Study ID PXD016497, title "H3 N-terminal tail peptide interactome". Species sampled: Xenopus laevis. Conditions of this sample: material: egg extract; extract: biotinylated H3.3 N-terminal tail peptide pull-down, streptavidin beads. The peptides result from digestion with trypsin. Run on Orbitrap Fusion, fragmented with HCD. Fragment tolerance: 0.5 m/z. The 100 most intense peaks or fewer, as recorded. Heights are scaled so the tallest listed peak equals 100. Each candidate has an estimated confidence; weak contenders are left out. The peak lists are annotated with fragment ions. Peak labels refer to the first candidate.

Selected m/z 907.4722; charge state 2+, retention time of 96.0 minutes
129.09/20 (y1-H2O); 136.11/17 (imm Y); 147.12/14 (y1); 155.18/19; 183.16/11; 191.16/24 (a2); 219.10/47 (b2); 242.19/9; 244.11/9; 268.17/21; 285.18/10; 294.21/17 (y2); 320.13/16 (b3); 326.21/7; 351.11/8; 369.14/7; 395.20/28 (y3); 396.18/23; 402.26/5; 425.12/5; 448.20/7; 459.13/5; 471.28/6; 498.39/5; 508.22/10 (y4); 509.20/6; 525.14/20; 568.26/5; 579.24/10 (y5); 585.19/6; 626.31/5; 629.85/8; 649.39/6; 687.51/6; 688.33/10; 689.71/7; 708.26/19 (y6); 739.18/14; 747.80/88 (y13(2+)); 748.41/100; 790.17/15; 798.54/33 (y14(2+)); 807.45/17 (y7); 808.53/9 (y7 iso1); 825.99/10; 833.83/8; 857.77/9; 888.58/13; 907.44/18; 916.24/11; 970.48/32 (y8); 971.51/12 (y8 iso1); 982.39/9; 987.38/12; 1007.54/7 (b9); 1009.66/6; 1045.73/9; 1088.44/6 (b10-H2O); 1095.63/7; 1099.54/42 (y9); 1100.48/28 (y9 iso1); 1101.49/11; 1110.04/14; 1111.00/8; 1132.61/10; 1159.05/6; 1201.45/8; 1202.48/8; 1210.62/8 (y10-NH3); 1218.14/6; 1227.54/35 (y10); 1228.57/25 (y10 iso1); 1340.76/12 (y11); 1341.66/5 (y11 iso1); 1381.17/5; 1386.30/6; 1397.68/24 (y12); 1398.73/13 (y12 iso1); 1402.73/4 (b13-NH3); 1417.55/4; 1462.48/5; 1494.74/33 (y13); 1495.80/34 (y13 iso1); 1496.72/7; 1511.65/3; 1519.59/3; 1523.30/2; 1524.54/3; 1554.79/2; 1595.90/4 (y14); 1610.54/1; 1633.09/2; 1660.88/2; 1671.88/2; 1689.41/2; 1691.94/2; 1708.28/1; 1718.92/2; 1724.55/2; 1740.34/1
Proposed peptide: AFTPGLQEYVEAITFK (confident, 99%)
Calculated mass: 1812.9298 Da
Mass error: +0.0 ppm
Explained intensity: 53%
Protein match: Translin-associated protein X (tsnax.S, Q7SZ15)
Stretches of unproven order: A1-F2